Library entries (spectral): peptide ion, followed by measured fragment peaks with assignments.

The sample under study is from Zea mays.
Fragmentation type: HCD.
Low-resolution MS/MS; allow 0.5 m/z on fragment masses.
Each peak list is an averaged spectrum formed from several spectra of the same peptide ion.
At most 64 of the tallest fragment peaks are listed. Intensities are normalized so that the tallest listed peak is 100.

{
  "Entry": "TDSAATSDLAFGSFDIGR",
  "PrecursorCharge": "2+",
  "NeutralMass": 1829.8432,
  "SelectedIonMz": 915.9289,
  "masses": [129.32,130.19,135.95,157.18,159.14,173.12,175.14,185.05,213.10,217.14,232.18,244.20,285.24,286.12,304.18,313.19,314.25,327.29,345.27,357.19,375.23,381.33,383.30,428.28,446.30,452.35,460.36,480.44,511.38,529.36,591.35,592.50,657.50,658.45,694.52,751.45,752.48,781.17,782.12,803.55,844.54,894.07,898.54,899.55,902.80,903.65,950.62,951.56,969.58,970.53,1082.64,1083.67,1087.65,1088.63,1136.74,1137.72,1197.69,1198.70,1284.73,1285.70,1385.79,1386.77,1456.78,1457.87],
  "heights": [24.96,15.25,25.39,14.01,18.74,25.68,34.16,18.58,15.47,23.41,21.70,15.34,14.47,45.12,23.75,15.94,15.97,20.62,63.87,39.65,15.22,13.87,15.65,44.90,25.54,14.86,31.84,20.03,15.37,15.10,24.89,16.10,34.72,16.00,17.90,83.01,25.76,46.12,18.69,14.93,18.26,18.88,100.00,34.45,31.91,20.18,23.28,18.26,92.82,38.33,53.56,20.30,19.25,14.54,39.23,32.57,51.27,22.60,73.93,33.30,66.85,36.08,28.12,16.33],
  "assignment": ["","","","y1-H2O","","","y1","","","b2","y2","","","b3-H2O","b3","","","y3-H2O","y3","b4-H2O","b4","","","b5-H2O","b5","","y4","","","b6-H2O","","","","","y6","y7","y7 isotope","","","","b9-H2O","","y8","y8 isotope","","","","","y9","y9 isotope","y10","y10 isotope","","","","","y11","y11 isotope","y12","y12 isotope","y13","y13 isotope","y14","y14 isotope"]
}
Reliability: 99%

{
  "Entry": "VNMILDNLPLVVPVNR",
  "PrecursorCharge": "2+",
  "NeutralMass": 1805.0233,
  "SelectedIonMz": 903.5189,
  "masses": [129.12,136.07,169.18,175.14,183.22,197.18,211.18,214.17,215.16,217.12,245.17,246.08,272.19,300.12,310.24,327.26,328.21,343.13,344.22,345.18,346.15,359.22,413.28,425.24,430.27,456.30,458.28,468.30,472.38,485.33,486.28,538.35,555.24,569.40,571.36,584.41,585.39,587.35,670.40,683.47,684.37,704.24,755.48,766.41,783.44,796.58,797.55,800.46,814.45,876.68,893.63,894.63,896.40,913.52,914.58,1006.74,1007.72,1120.71,1121.75,1235.79,1236.74,1348.85,1349.86,1461.91],
  "heights": [3.11,3.02,3.46,6.01,3.48,5.07,3.72,27.69,2.95,3.73,2.81,3.42,4.48,3.44,4.72,5.03,3.41,5.39,2.79,20.32,2.78,7.20,6.09,2.88,4.18,5.10,7.42,8.16,3.10,64.50,9.17,2.93,3.15,3.02,3.03,24.18,3.87,3.34,4.26,7.95,3.60,4.00,3.63,3.47,7.09,4.65,3.57,5.16,3.59,3.94,100.00,27.27,5.35,9.34,2.86,11.66,4.80,15.17,6.84,21.77,9.35,27.71,11.04,4.43],
  "assignment": ["","","","y1","","b2-NH3","","b2","","","","","y2-NH3","","","b3-H2O","","","","b3","","","","","a4","","b4","y4-NH3","","y4","y4 isotope","","","","b5","y5","y5 isotope","","","y6","y6 isotope","","","","b7-NH3","y7","","b7","","","y8","","","b8","b8 isotope","y9","y9 isotope","y10","y10 isotope","y11","y11 isotope","y12","y12 isotope","y13"]
}
Reliability: 99%

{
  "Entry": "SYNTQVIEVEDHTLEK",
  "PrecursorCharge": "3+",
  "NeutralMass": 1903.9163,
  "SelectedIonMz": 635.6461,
  "masses": [129.38,130.16,135.96,147.11,157.12,159.16,175.14,178.13,185.20,199.28,200.28,201.22,205.18,215.28,216.15,223.16,224.18,228.21,229.17,230.19,233.23,244.27,251.20,303.31,326.32,327.23,344.18,402.21,419.43,443.34,452.37,456.42,490.38,539.63,604.53,606.77,617.53,626.57,627.39,629.53,649.51,650.40,656.53,667.60,711.64,725.51,742.48,743.71,758.55,771.03,779.44,819.19,827.78,871.63,914.66,970.65,971.70,996.33,1049.59,1099.65,1100.62,1212.67,1213.72,1311.77],
  "heights": [23.82,12.96,40.70,17.82,24.18,8.60,14.59,13.92,10.49,9.40,12.02,13.98,11.86,7.95,10.27,100.00,8.80,9.89,7.92,14.39,8.61,8.51,15.60,8.05,8.95,14.60,13.00,8.22,9.47,15.78,9.48,8.11,9.96,10.42,10.69,14.26,11.87,11.80,18.31,10.24,10.73,9.48,9.36,9.67,15.39,7.89,12.79,10.29,15.54,8.57,9.30,13.70,10.86,16.22,8.14,14.94,8.87,10.39,13.51,26.22,10.50,34.69,12.13,9.99],
  "assignment": ["","","immonium Y","y1","","","","","","","","","","","","a2","","","","","b2-H2O","","b2","","","","","","","","","","y4","","","y10^2+ or y15^3+","","","y5","","","","y11^2+","","y12-H2O^2+","y6-NH3","y6","","","y13^2+","","y14-H2O^2+","","","","y8","y8 isotope","","","y9","y9 isotope","y10","y10 isotope","y11"]
}
Reliability: 99%